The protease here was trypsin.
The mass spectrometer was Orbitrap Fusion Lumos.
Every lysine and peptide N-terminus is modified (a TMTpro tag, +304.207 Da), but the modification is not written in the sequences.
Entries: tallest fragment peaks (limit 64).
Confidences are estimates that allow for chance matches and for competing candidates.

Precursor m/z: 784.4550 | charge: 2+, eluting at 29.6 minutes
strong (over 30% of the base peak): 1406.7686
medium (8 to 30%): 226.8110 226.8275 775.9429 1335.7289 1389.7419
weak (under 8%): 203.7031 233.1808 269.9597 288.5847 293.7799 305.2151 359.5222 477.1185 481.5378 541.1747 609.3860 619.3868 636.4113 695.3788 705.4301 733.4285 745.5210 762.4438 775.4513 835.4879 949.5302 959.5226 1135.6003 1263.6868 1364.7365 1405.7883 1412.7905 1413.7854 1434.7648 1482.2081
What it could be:
1) TGRNPQ[+0.9840]TGK - toss-up
Fragment assignments: 305.2151 = whole tag; 609.3860 = y_3; 619.3868 = b_3; 705.4301 = a_4; 733.4285 = b_4; 775.4513 = parent-H2O²⁺; 775.9429 = parent-NH3²⁺; 835.4879 = y_5; 949.5302 = y_6; 959.5226 = b_6